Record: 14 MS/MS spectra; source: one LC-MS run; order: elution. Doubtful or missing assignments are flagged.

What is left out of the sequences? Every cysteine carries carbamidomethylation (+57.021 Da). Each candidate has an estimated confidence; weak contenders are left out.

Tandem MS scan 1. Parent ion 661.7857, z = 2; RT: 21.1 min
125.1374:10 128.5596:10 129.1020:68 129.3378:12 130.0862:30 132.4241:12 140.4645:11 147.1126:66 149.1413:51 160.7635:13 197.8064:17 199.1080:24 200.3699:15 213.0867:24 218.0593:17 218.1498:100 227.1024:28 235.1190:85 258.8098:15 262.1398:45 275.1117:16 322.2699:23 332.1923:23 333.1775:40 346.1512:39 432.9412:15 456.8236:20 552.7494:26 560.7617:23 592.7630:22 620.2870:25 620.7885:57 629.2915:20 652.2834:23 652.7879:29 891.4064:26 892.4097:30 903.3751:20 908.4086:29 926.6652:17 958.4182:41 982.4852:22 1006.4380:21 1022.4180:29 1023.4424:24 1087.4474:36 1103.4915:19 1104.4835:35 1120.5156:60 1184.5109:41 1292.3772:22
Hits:
1. HPESYM[Oxidation]LDDAK picked at isotope +1: 0.90
Formula: C56H84N14O21S; Matched intensity: 45%; Protein: Candidate d-4,5-unsaturated beta-glycuronidase Glycoside hydrolase family 105 (Fjoh_4250, A5FC14)
Explained peaks: y1-H2O (129.1020); y1-NH3 (130.0862); y1 (147.1126); y2 (218.1498); b2 (235.1190); y3 (333.1775); b3-H2O (346.1512); y10-CH4SO 2+ (560.7617); y10 2+ (592.7630); precursor-CH4SO 2+ (629.2915); precursor-H2O 2+ (652.2834); precursor-H2O 2+ isotope (652.7879); y8 (958.4182); y10-CH4SO (1120.5156); y10 (1184.5109)

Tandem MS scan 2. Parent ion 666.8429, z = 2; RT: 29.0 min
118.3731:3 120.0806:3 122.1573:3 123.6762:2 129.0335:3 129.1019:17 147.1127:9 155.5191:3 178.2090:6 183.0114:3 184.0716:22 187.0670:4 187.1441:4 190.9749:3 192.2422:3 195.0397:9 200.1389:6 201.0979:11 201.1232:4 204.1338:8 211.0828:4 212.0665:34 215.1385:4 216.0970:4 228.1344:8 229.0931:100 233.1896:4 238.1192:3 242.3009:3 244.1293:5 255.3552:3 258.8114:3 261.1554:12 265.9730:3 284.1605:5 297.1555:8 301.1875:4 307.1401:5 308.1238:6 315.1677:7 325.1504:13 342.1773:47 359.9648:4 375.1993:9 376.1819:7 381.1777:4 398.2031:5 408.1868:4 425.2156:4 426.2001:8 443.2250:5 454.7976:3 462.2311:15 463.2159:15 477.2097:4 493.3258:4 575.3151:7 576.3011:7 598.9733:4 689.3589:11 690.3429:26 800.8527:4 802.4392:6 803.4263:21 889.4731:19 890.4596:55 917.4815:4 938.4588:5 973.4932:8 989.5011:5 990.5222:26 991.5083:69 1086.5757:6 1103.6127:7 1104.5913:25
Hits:
1. NNLTSLNLSN[Deamidated]NK: 0.50
2. NNLTSLN[Deamidated]LSNNK: 0.45
Same sequence; the site is what is uncertain.
Protein: Regulator of chromosome condensation, RCC1 (Fjoh_1189, A5FKP6)
Explained peaks, taking the likeliest candidate: y1-H2O (129.1019); y1 (147.1127); int LT-CO (187.1441); int NL-CO (200.1389); a2 (201.0979); int SL (201.1232); b2-H2O (211.0828); b2-NH3 (212.0665); int LT (215.1385); int NL (228.1344); b2 (229.0931); y2-NH3 (244.1293); y2 (261.1554); int SLN-H2O (297.1555); int SLN (315.1677); b3-NH3 (325.1504); b3 (342.1773); y3 (376.1819); b4-H2O (425.2156); b4-NH3 (426.2001); b4 (443.2250); y4 (463.2159); y5 (576.3011); y6 (690.3429); y7 (803.4263); y8 (890.4596); y9-H2O (973.4932); y9 (991.5083); y10-H2O (1086.5757); y10 (1104.5913)

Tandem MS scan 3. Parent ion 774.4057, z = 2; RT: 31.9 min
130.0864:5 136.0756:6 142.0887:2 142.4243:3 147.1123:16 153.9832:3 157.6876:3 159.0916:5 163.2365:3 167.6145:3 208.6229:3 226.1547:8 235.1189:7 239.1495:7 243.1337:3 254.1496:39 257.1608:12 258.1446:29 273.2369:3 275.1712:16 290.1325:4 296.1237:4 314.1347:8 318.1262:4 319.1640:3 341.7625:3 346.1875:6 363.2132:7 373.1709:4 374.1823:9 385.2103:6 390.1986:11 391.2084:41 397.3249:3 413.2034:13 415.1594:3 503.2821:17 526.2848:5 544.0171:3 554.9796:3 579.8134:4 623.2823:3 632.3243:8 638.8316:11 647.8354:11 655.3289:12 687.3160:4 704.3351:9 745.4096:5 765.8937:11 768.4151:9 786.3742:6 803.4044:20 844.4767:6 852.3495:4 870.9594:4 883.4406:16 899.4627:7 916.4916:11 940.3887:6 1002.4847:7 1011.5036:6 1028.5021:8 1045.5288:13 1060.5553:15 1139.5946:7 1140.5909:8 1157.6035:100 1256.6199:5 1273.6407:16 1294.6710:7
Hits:
1. [Delta:H(2)C(2)]-INHPSEVLELDQK: 0.85
Matched intensity: 81%; Protein: 30S ribosomal protein S1 (rpsA, A5FG81)
Explained peaks: y1-NH3 (130.0864); y1 (147.1123); a2 (226.1547); int HP (235.1189); int LE (243.1337); b2 (254.1496); y2-H2O (257.1608); y2-NH3 (258.1446); y2 (275.1712); int PSE-H2O (296.1237); int PSE (314.1347); a3 (363.2132); y3-NH3 (373.1709); b3-NH3 (374.1823); y3 (390.1986); b3 (391.2084); int PSEV (413.2034); y4 (503.2821); int PSEVL (526.2848); b10 2+ (579.8134); y5 (632.3243); y11-H2O 2+ (638.8316); y11 2+ (647.8354); int PSEVLE (655.3289); b6-NH3 (687.3160); b6 (704.3351); y6 (745.4096); precursor-NH3 2+ (765.8937); b7-NH3 (786.3742); b7 (803.4044); y7 (844.4767); b8-NH3 (899.4627); b8 (916.4916); b9-NH3 (1028.5021); b9 (1045.5288); y9 (1060.5553); y10-H2O (1139.5946); y10-H2O isotope (1140.5909); y10 (1157.6035); b11-NH3 (1256.6199); b11 (1273.6407); y11 (1294.6710)

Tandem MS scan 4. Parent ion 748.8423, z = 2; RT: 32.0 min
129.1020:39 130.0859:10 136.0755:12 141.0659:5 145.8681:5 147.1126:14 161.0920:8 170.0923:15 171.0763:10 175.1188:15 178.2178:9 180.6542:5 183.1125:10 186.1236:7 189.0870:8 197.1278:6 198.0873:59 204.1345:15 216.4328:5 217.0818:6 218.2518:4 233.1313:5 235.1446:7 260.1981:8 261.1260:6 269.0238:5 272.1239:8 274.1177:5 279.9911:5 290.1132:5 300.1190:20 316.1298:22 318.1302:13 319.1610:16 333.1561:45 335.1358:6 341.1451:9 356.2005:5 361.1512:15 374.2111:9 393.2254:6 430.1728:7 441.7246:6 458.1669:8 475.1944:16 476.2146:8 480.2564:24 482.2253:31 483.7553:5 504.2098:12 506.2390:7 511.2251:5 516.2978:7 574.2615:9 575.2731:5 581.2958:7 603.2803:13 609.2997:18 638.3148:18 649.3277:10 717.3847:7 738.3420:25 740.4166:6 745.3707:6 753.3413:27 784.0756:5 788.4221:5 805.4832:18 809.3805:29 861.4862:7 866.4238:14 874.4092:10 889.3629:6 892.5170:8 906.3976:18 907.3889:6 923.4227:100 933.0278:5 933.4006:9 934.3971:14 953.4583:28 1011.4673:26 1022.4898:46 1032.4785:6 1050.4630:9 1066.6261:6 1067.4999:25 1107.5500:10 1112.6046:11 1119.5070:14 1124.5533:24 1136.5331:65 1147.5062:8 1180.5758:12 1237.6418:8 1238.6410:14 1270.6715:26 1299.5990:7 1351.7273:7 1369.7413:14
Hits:
1. [Delta:H(2)C(2)]-NGYNVNAEESAFR: 0.90
Matched intensity: 40%; Protein: Peptidase subfamily M48-like protein (Fjoh_0225, A5FNF7)
Explained peaks: Imm-Y (136.0755); b1 (141.0659); a2 (170.0923); y1 (175.1188); b2 (198.0873); a3 (333.1561); int GYN (335.1358); b3 (361.1512); y3 (393.2254); b4-NH3 (458.1669); b4 (475.1944); y4 (480.2564); b5 (574.2615); y5 (609.2997); y6 (738.3420); y7 (809.3805); y8-NH3 (906.3976); y8 (923.4227); y9 (1022.4898); y10-NH3 (1119.5070); y10 (1136.5331); y11 (1299.5990)

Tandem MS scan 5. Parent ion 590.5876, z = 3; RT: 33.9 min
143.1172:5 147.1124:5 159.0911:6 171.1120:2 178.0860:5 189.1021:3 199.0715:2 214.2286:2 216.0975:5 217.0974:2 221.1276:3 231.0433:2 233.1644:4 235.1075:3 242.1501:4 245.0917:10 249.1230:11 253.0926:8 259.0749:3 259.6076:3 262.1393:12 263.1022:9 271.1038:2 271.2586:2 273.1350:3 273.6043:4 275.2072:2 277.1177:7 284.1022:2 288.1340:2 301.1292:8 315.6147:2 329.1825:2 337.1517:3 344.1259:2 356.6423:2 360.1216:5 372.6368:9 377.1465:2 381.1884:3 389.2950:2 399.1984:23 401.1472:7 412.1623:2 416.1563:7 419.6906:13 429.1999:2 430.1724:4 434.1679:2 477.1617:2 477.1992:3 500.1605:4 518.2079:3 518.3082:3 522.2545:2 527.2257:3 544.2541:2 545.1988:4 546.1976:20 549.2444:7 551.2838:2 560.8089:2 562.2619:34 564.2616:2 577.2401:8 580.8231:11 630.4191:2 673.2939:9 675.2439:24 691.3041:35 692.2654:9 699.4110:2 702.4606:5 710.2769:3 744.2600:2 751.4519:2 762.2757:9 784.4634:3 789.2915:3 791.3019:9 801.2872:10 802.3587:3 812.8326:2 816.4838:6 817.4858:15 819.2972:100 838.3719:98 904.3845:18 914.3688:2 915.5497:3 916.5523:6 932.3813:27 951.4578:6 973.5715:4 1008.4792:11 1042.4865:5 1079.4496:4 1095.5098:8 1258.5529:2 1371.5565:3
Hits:
1. M[Oxidation]E[Dehydrated]TWESGIFEYHDK: 0.65
2. M[Oxidation]ET[Dehydrated]WESGIFEYHDK: 0.15
3. M[Oxidation]ETWE[Dehydrated]SGIFEYHDK: 0.10
Same sequence; the site is what is uncertain.
Protein: 2,3,4,5-tetrahydropyridine-2,6-dicarboxylate N-succinyltransferase (Fjoh_2524, A5FGW7)
Explained peaks, taking the likeliest candidate: int GI-CO (143.1172); y1 (147.1124); Imm-W (159.0911); int GI (171.1120); int FE-CO (249.1230); int HD (253.0926); b2 (259.0749); y2 (262.1393); int YH-CO (273.1350); int FE (277.1177); int TW (288.1340); int YH (301.1292); y5-H2O 2+ (337.1517); b3 (360.1216); y3-H2O (381.1884); y3 (399.1984); int EYH-H2O (412.1623); int YHD (416.1563); y6 2+ (419.6906); int EYH (430.1724); a4 (518.2079); y4-H2O (544.2541); int EYHD (545.1988); b4 (546.1976); y4 (562.2619); int FEYH (577.2401); y5-H2O (673.2939); b5 (675.2439); y5 (691.3041); b6-H2O (744.2600); b6 (762.2757); a7 (791.3019); b7-H2O (801.2872); b7 (819.2972); y6 (838.3719); a8 (904.3845); b8-H2O (914.3688); b8 (932.3813); y7 (951.4578); y8 (1008.4792); b9 (1079.4496); y9 (1095.5098); b11 (1371.5565)

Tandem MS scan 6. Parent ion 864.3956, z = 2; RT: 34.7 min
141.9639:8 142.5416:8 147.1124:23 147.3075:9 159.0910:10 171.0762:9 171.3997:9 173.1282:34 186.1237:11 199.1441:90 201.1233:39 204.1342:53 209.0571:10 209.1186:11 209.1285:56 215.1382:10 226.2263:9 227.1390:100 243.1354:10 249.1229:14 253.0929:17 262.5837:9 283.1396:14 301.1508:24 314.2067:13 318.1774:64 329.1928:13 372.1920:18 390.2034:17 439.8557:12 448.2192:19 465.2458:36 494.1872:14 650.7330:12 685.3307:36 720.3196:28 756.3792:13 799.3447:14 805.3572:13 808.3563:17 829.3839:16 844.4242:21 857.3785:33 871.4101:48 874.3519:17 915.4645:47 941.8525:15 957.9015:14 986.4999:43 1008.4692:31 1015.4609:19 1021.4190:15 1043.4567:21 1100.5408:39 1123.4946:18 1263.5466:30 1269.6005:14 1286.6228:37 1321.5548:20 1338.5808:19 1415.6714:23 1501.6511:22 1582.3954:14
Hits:
1. [Delta:H(2)C(2)]-LSYSQDHWGYFNGK: 0.85
Matched intensity: 59%; Protein: YD repeat protein (Fjoh_2667, A5FDH9)
Explained peaks: y1 (147.1124); Imm-W (159.0910); y2-H2O (186.1237); a2 (199.1441); y2 (204.1342); b2-H2O (209.1285); b2 (227.1390); int DH (253.0929); y3-NH3 (301.1508); y3 (318.1774); b3-H2O (372.1920); b3 (390.2034); y4-NH3 (448.2192); y4 (465.2458); int YSQD (494.1872); y6 (685.3307); b6 (720.3196); a7 (829.3839); b7 (857.3785); y7 (871.4101); y8 (1008.4692); a8 (1015.4609); b8 (1043.4567); y9 (1123.4946); b10 (1263.5466); y11-NH3 (1321.5548); y11 (1338.5808); y12 (1501.6511)

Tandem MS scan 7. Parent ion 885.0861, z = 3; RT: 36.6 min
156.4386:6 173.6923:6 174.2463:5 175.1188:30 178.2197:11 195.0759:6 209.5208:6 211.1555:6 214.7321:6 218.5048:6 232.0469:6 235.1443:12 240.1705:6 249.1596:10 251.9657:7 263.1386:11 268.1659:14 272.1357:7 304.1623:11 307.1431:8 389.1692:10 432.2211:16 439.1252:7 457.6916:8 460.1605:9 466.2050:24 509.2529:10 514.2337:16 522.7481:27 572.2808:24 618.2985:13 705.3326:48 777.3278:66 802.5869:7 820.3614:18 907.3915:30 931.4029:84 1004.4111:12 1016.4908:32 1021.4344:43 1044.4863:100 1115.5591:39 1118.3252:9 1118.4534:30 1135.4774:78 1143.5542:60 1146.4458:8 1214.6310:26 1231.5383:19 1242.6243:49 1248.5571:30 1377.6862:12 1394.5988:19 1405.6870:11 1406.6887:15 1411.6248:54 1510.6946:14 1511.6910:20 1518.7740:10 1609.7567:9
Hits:
1. RN[Deamidated]GYNGNPGLVVYINNSDSWQER: 0.70
2. RNGYN[Deamidated]GNPGLVVYINNSDSWQER: 0.15
Same sequence; the site is what is uncertain.
Protein: Candidate alpha amylase Glycoside hydrolase family 13 (Fjoh_1948, A5FII4)
Explained peaks, taking the likeliest candidate: y1 (175.1188); int VY-CO (235.1443); int VY (263.1386); int PGL (268.1659); b2 (272.1357); y2 (304.1623); b7 2+ (389.1692); y3 (432.2211); b9-NH3 2+ (457.6916); b9 2+ (466.2050); b10-NH3 2+ (514.2337); b10 2+ (522.7481); b11 2+ (572.2808); y4 (618.2985); y5 (705.3326); b7 (777.3278); y6 (820.3614); y7 (907.3915); b9 (931.4029); y8-NH3 (1004.4111); a10 (1016.4908); y8 (1021.4344); b10 (1044.4863); a11 (1115.5591); y9-NH3 (1118.4534); y9 (1135.4774); b11 (1143.5542); a12 (1214.6310); y10-NH3 (1231.5383); b12 (1242.6243); y10 (1248.5571); a13 (1377.6862); y11-NH3 (1394.5988); b13 (1405.6870); b13 isotope (1406.6887); y11 (1411.6248); y12 (1510.6946); y12 isotope (1511.6910); b14 (1518.7740); y13 (1609.7567)

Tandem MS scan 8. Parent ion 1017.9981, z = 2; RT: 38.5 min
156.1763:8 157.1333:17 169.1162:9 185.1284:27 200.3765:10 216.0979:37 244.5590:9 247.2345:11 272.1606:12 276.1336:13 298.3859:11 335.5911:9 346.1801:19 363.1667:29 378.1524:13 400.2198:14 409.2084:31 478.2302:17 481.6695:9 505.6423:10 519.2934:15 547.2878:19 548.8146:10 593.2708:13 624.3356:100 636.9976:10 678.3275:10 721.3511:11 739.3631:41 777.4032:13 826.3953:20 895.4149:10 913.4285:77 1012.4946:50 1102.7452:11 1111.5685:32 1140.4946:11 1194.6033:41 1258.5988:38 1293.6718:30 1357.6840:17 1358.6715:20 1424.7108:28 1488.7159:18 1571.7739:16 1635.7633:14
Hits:
1. ALSQFMVM[Oxidation]VVSSN[Deamidated]SKFDK: 0.98
Formula: C89H143N21O29S2; Matched intensity: 82%; Protein: Cytochrome-c peroxidase (Fjoh_5007, A5F9V9)
Explained peaks: a2 (157.1333); b2 (185.1284); int SQ (216.0979); b3 (272.1606); int QF (276.1336); int VM[Oxidation]V (346.1801); int SQF (363.1667); int MVM[Oxidation] (378.1524); b4 (400.2198); y3 (409.2084); int N[Deamidated]SKF (478.2302); y4-H2O (519.2934); b5 (547.2878); y5 (624.3356); b6 (678.3275); y6-H2O (721.3511); y6 (739.3631); b7 (777.4032); y7 (826.3953); y8-H2O (895.4149); y8 (913.4285); y9 (1012.4946); y10 (1111.5685); y11-CH4SO (1194.6033); y11 (1258.5988); y12-CH4SO (1293.6718); y13-CH4SO (1424.7108); y13 (1488.7159); y14-CH4SO (1571.7739); y14 (1635.7633)

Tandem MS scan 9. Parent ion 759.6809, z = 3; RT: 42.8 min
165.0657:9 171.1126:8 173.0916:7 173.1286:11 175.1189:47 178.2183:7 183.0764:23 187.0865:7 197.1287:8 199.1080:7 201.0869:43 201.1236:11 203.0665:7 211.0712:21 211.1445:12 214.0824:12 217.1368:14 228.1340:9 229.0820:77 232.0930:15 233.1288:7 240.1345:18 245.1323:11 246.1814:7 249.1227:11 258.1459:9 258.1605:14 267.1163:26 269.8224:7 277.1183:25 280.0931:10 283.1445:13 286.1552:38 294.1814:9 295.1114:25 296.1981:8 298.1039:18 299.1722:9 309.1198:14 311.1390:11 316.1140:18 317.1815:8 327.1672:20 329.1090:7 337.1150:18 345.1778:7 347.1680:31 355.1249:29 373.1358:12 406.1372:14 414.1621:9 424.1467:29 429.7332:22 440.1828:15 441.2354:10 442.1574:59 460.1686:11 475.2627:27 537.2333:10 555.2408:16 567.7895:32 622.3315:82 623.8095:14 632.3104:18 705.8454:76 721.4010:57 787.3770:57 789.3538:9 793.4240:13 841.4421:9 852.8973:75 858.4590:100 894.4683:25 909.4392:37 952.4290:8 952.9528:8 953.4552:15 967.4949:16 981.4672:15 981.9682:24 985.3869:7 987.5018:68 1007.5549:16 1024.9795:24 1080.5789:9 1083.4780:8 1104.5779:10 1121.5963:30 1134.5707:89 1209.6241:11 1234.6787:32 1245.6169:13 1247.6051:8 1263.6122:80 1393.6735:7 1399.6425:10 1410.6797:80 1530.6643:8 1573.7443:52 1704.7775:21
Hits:
1. [Acetyl]-ADSGSIMYFEFEHVFKGDR: 0.80
Explained peaks: int SI-CO (173.1286); y1 (175.1189); a2 (201.0869); int SI (201.1236); int DS (203.0665); b2-H2O (211.0712); int SGS-H2O (214.0824); int IM-CO (217.1368); b2 (229.0820); int SGS (232.0930); int GSI-H2O (240.1345); int IM (245.1323); int FE-CO (249.1227); int GSI (258.1459); int MY-CO (267.1163); int FE (277.1183); int YF-CO (283.1445); int MY (295.1114); b3-H2O (298.1039); int YF (311.1390); b3 (316.1140); int SGSI (345.1778); y3 (347.1680); b4-H2O (355.1249); b4 (373.1358); y7 2+ (429.7332); int YFE (440.1828); b5-H2O (442.1574); b5 (460.1686); y4 (475.2627); b6-H2O (555.2408); y9 2+ (567.7895); y5 (622.3315); y10 2+ (632.3104); y11 2+ (705.8454); y6 (721.4010); y12 2+ (787.3770); y13 2+ (852.8973); y7 (858.4590); y14 2+ (909.4392); y15 2+ (952.9528); y15 2+ isotope (953.4552); y16 2+ (981.4672); y16 2+ isotope (981.9682); y8 (987.5018); y17 2+ (1024.9795); y9 (1134.5707); y10 (1263.6122); y11 (1410.6797); y12 (1573.7443); y13 (1704.7775)

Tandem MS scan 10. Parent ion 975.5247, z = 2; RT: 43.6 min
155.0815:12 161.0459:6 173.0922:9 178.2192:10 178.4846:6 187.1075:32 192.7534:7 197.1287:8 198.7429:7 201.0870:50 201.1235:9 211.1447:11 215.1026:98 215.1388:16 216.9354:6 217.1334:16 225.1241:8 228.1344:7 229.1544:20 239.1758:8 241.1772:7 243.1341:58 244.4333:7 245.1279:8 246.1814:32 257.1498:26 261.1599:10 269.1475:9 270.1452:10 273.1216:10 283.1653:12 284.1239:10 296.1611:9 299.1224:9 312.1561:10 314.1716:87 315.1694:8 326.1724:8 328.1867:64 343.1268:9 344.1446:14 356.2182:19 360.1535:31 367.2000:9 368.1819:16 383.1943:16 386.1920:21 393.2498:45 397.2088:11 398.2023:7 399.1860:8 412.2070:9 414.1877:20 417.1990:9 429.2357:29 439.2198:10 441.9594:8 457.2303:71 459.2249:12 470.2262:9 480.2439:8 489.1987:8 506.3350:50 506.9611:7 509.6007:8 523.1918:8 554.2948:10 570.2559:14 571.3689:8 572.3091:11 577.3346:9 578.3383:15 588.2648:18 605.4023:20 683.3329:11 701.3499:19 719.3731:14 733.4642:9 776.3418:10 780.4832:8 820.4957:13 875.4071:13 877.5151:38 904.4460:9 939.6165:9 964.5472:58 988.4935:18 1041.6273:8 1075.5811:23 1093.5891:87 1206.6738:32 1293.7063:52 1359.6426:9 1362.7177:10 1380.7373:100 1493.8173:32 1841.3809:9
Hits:
1. AELE[Methyl]ISSIESGSQVLFVK: 0.75
2. AE[Methyl]LEISSIESGSQVLFVK: 0.10
Same sequence; the site is what is uncertain.
Protein: T9SS type A sorting domain-containing protein (Fjoh_3108, A5FF99)
Explained peaks, taking the likeliest candidate: a2 (173.0922); b2 (201.0870); int IS (201.1235); int EL-CO (215.1388); int EL-H2O (225.1241); int QV (228.1344); y2-NH3 (229.1544); int EL (243.1341); y2 (246.1814); int LE[Methyl] (257.1498); int LF (261.1599); int GSQ (273.1216); b3-H2O (296.1611); b3 (314.1716); int SQV (315.1694); int SGSQ (360.1535); int ELE[Methyl]-H2O (368.1819); int ELE[Methyl] (386.1920); y3 (393.2498); int SSIE (417.1990); a4 (429.2357); b4-H2O (439.2198); b4 (457.2303); y4 (506.3350); y5 (605.4023); y6 (733.4642); y7 (820.4957); y8 (877.5151); y9 (964.5472); y10-H2O (1075.5811); y10 (1093.5891); y11 (1206.6738); y12 (1293.7063); y13-H2O (1362.7177); y13 (1380.7373); y14 (1493.8173)

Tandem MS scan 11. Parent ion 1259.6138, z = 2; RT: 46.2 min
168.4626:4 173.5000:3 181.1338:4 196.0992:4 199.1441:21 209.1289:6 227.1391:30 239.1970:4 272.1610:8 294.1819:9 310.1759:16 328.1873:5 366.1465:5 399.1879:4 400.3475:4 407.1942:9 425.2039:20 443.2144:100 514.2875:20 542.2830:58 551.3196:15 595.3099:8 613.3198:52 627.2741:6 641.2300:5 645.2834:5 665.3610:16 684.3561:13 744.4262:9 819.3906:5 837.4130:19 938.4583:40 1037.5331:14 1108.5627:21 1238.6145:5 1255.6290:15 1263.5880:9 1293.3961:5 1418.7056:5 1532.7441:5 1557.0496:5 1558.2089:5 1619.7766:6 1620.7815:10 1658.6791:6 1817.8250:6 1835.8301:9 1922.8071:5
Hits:
1. [Delta:H(2)C(2)]-VTTDVAANTSNYFAVTGDNGSLFK: 0.90
Matched intensity: 85%; Protein: LVIVD repeat protein (Fjoh_2960, A5FFN4)
Explained peaks: a2 (199.1441); b2-H2O (209.1289); b2 (227.1391); int AVT (272.1610); y2 (294.1819); b3-H2O (310.1759); b3 (328.1873); b4-H2O (425.2039); b4 (443.2144); a5 (514.2875); b5 (542.2830); y5 (551.3196); b6-H2O (595.3099); b6 (613.3198); y6 (665.3610); b7 (684.3561); y8 (837.4130); y9 (938.4583); y10 (1037.5331); y11 (1108.5627); y12-NH3 (1238.6145); y12 (1255.6290); b12 (1263.5880); y13 (1418.7056); y14 (1532.7441); y15 (1619.7766); y15 isotope (1620.7815); y17-NH3 (1817.8250); b18-H2O (1835.8301)

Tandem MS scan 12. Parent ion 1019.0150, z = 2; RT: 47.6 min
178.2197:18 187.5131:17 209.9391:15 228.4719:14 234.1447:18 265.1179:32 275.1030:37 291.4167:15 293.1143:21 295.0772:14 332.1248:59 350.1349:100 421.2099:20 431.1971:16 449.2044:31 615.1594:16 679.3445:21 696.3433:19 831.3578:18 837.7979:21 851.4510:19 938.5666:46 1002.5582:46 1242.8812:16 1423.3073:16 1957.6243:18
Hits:
1. [Acetyl]-SYGVLGDTAEPLLNM[Oxidation]AISK: 0.40
Explained peaks: y2 (234.1447); a2 (265.1179); b2-H2O (275.1030); b2 (293.1143); b3-H2O (332.1248); b3 (350.1349); a4 (421.2099); b4-H2O (431.1971); b4 (449.2044); y6 (679.3445); y9-CH4SO (938.5666); y9 (1002.5582)

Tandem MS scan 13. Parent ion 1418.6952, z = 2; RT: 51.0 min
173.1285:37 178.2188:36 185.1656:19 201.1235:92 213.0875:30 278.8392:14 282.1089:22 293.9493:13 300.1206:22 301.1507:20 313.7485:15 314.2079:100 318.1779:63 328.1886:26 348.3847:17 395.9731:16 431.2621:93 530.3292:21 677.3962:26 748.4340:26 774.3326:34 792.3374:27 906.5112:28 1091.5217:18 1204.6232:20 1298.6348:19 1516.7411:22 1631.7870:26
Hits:
1. SLLVDPDSYTLDFADYNGTAFVLNGK picked at isotope +1: 0.90
Formula: C129H191N29O43; Matched intensity: 79%; Protein: Peptidase S41, subfamily S41A unassigned peptidases (Fjoh_0093, A5FNT1)
Explained peaks: a2 (173.1285); b2 (201.1235); int DP (213.0875); int PDS-H2O (282.1089); int PDS (300.1206); y3-NH3 (301.1507); b3 (314.2079); y3 (318.1779); int LVD (328.1886); y4 (431.2621); y5 (530.3292); y6 (677.3962); y7 (748.4340); y9 (906.5112); b10 (1091.5217); b11 (1204.6232); y12 (1298.6348); y14 (1516.7411); y15 (1631.7870)

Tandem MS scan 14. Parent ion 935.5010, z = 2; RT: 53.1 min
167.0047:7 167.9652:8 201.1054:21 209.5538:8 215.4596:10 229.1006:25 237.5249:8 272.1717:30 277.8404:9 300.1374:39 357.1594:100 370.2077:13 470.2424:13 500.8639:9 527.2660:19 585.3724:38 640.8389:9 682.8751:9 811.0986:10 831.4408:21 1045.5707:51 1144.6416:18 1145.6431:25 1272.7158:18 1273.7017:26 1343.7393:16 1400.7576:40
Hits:
1. [Delta:H(2)C(2)]-MAAGLGAQVTIMDLSLPR: 0.90
Matched intensity: 78%; Protein: Alanine dehydrogenase (Fjoh_0022, A5FP13)
Explained peaks: a2 (201.1054); b2 (229.1006); y2 (272.1717); b3 (300.1374); b4 (357.1594); int LGAQ (370.2077); b5 (470.2424); b6 (527.2660); y5 (585.3724); y7 (831.4408); y9 (1045.5707); y10 (1144.6416); y10 isotope (1145.6431); y12 (1343.7393); y13 (1400.7576)

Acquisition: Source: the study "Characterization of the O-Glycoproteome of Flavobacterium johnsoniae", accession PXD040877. Sample origin: Flavobacterium johnsoniae UW101. The sample: strain: UW101; extract: SDS-PAGE gel bands, trypsin digest. The protease used was trypsin. The instrument in this experiment was Orbitrap Fusion Lumos.